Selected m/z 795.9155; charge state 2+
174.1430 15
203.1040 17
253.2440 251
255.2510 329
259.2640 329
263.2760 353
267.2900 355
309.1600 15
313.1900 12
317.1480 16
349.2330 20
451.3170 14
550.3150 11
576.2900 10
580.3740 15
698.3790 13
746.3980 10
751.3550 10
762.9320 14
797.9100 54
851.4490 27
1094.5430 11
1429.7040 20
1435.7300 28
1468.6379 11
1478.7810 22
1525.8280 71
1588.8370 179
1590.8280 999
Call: (tmtpro)-TGSSVDC(cam)EK(tmtpro) (strong)
Modifications: a TMTpro tag on the N-terminus, carbamidomethylation on C7 and a TMTpro tag on K9
Calculated monoisotopic mass: 1589.8216 Da
Error: -3.2 ppm
Intensity explained: 33%
Cleavages seen: 4 of 8
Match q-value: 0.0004
Stretches of unproven order: T1-S3, S4-D6
Interpreted peaks: 451.3170 = y1 | 550.3150 = b3 | 580.3740 = y2 | 851.4490 = b6 | 1590.8280 = precursor

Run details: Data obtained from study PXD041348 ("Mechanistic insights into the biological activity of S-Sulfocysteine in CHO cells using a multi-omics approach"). organism=Cricetulus griseus. Sample details: run type: fraction series; strain: CHO-K1 GS; material: cells; extract: tryptic peptides, high pH reversed-phase fraction; fraction: fraction 1. Digestion protease: trypsin. The measurements were made on timsTOF Pro.